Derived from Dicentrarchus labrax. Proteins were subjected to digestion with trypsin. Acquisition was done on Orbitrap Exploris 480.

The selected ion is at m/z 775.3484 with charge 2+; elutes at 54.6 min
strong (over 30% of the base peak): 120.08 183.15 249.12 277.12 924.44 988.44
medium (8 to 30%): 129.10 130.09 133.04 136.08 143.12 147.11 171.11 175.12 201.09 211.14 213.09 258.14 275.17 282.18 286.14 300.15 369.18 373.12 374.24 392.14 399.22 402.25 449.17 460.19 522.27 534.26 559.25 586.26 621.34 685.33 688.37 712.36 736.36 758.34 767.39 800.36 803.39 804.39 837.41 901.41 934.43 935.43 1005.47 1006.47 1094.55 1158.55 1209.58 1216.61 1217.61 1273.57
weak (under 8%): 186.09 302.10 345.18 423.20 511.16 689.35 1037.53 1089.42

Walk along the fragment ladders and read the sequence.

Neutral precursor mass: 1548.682 Da, from m/z 775.3484 at charge 2+.

y ladder as read from the C-terminus, with water plus a proton (19.018) as the base:
y1 175.12: +156.10 = R
y3 423.20: +248.08 = a gap, perhaps M(+15.99) + T
y4 586.26: +163.06 = Y
y5 685.33: +99.07 = V
y6 800.36: +115.03 = D
y7 901.41: +101.05 = T
y8 988.44: +87.03 = S
y10 1158.55: +170.11 = a gap, perhaps A + V, or G + L/I
y11 1273.57: +115.02 = D
Subtract the last y ion from the whole peptide (MH+): 276.12 = a gap, perhaps E + F

For the b series, read from the N-terminus and start from a proton (1.007):
b2 277.12: +276.11 = a gap, perhaps E + F
b3 392.14: +115.02 = D
b4 449.17: +57.03 = G

Joining the ladders at b 449.17 and y 988.44: 113.09 = L/I

Putting the steps together: (276.11 Da)DGLSTDVY(248.08 Da)R. This is not a full sequence. L = Leu or Ile.

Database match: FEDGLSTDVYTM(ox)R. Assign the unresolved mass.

Gap 276.11 -> FE (276.111)
Gap 248.08 -> TM(ox) (248.083)
Total: 1548.677 Da calculated, 1548.682 Da from the precursor.

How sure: near certain
Fragment matches: 175.12 [y1], 423.20 [y3], 586.26 [y4], 685.33 [y5], 800.36 [y6], 901.41 [y7], 988.44 [y8], 1158.55 [y10], 1273.57 [y11], 277.12 [b2], 392.14 [b3], 449.17 [b4], 522.27 [y4-CH4SO], 621.34 [y5-CH4SO], 736.36 [y6-CH4SO], 837.41 [y7-CH4SO], 924.44 [y8-CH4SO], 1037.53 [y9-CH4SO], 1094.55 [y10-CH4SO], 1209.58 [y11-CH4SO], 249.12 [a2], 258.14 [int(GLS)], 286.14 [int(DGL)], 302.10 [int(EDG)], 120.08 [Imm-F], 136.08 [Imm-Y]
Another precursor seems to contribute: VAEVC(cam)PDC(cam)SSPIAMDNAEVQK, 3+, precursor 774.01. Ions: 147.11 [y1], 171.11 [b2], 275.17 [y2], 300.15 [b3], 374.24 [y3], 399.22 [b4], 559.25 [b5], 803.39 [y7], 934.43 [y8], 1005.47 [y9]